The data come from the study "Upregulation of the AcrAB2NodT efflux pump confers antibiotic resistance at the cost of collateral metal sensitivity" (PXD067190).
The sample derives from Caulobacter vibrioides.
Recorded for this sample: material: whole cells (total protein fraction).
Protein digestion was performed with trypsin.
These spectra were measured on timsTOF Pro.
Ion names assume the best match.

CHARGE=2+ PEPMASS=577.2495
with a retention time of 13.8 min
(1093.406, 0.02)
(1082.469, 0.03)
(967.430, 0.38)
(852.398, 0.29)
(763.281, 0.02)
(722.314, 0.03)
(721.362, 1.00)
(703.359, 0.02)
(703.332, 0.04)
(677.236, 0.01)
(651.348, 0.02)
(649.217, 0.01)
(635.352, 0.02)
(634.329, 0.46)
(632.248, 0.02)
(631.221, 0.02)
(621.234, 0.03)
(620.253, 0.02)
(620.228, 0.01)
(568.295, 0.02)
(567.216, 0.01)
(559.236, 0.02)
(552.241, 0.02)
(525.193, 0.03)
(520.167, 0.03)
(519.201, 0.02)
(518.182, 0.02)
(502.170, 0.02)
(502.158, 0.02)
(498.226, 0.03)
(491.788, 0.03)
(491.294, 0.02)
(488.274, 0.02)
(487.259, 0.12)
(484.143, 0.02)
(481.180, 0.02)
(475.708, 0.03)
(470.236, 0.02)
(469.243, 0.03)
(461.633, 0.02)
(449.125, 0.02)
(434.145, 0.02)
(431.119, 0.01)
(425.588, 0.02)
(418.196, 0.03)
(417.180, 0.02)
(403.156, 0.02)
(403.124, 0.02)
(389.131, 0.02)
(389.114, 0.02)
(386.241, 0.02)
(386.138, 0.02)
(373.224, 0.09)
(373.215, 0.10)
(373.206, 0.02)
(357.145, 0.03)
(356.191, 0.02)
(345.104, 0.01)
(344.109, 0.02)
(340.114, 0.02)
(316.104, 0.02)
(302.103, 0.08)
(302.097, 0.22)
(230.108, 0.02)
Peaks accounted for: 373.215 -> y3 +PTR, 487.259 -> y4 +N, 634.329 -> y5 +F, 721.362 -> y6 +S, 852.398 -> y7 +M, 967.430 -> y8 +D, 1082.469 -> y9 +D, 302.097 -> b3 +ADD, 520.167 -> b5 +MS, 356.191 -> y3-NH3, 469.243 -> y4-H2O, 470.236 -> y4-NH3, 703.359 -> y6-H2O, 418.196 -> y7-NH3++, 475.708 -> y8-NH3++, 502.158 -> b5-H2O, 649.217 -> b6-H2O, 763.281 -> b7-H2O
Possible identities:
- ADDMSFNPTR	very high
Modifications: none
Elemental formula: C47H72N14O18S
Share of listed intensity explained: 73%
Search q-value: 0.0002
Observed mass: 1152.484 Da
Stretches of unproven order: P8-R10